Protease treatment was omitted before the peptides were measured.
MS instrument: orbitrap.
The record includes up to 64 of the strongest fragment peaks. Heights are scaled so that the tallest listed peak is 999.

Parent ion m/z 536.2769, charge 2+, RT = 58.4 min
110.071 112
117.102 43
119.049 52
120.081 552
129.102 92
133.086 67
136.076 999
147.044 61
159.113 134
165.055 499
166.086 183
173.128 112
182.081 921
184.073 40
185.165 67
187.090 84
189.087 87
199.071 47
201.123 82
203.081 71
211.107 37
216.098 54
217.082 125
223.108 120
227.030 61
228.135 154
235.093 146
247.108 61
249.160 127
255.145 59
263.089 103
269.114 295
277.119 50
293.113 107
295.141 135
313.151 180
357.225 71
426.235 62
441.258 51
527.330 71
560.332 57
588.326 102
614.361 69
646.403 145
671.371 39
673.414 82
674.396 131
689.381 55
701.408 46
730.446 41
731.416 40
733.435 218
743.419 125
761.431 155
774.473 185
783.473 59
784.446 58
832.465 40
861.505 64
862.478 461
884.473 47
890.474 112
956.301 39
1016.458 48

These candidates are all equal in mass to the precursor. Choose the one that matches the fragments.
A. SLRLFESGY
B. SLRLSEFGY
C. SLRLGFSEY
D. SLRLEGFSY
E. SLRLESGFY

C - SLRLGFSEY. Match counts for b and y ions: 4 for A, 4 for B, 7 for C, 5 for D and 5 for E.

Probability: 99%
Peak identities:
F immonium: 120.08
Y immonium: 136.08
a2: 173.13
y1: 182.08
b2: 201.12
y2-18: 293.11
b3: 357.23
b5: 527.33
a6: 646.40
b6: 674.40
a7: 733.44
b7-18: 743.42
b7: 761.43
a8: 862.48
b8: 890.47